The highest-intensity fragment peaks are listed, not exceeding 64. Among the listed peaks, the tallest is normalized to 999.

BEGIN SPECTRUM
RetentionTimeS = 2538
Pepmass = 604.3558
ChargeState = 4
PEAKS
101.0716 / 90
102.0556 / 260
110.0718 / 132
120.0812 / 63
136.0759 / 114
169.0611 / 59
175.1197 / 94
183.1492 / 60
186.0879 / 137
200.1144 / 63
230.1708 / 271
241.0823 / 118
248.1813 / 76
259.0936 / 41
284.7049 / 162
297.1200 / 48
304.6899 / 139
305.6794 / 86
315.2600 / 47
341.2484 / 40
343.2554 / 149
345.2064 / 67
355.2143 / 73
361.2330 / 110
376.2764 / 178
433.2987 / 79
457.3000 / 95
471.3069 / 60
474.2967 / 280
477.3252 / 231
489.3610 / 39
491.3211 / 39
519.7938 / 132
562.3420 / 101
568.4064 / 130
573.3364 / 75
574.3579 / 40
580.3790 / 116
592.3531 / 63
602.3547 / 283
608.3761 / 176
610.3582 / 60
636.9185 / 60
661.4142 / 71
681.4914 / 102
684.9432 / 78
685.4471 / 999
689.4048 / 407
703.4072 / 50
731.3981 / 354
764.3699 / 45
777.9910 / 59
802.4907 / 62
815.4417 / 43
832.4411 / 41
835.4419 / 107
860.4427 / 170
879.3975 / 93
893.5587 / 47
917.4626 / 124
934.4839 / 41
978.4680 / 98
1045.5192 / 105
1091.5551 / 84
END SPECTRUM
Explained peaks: y1 +K[TMT6plex] 376.2764, y2 +T 477.3252, y3 +D 592.3531, y4 +P 689.4048, y4(2+) 345.2064, y5 +L 802.4907, y6(2+) +K[TMT6plex] 580.3790, y7(2+) +L 636.9185, y8(2+) +P 685.4471, y8(3+) 457.3000, y10(2+) +GQ 777.9910, b1 +[TMT6plex]-I 343.2554, b2 +M 474.2967, b3 +Q 602.3547, b4 +E 731.3981, b5 +E 860.4427, b6 +G 917.4626, b7 +Q 1045.5192, a1 315.2600, a3 574.3579, a4 703.4072, a5 832.4411, internal GQ 186.0879, internal EE-H2O 241.0823, internal EE 259.0936, internal PLK[TMT6plex] 568.4064, internal PLK[TMT6plex]L 681.4914, immonium Q 101.0716, immonium E 102.0556, whole tag 230.1708
Call: [TMT6plex]-IMQEEGQPLK[TMT6plex]LPDTK[TMT6plex] (near certain, 99%)
Elemental formula: C99[13C]12H187N22[15N]3O31S | Error: +3.4 ppm | Protein match: PAT complex subunit CCDC47 (Ccdc47, Q5U2X6) | Position in protein: 342-356 | Protein's organism: Rattus norvegicus | Order not fixed by the main ion series: none

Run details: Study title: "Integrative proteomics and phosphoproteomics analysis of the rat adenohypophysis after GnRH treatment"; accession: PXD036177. Species of origin: Rattus norvegicus. Protease: trypsin. Which instrument and fragmentation? Q Exactive HF and HCD.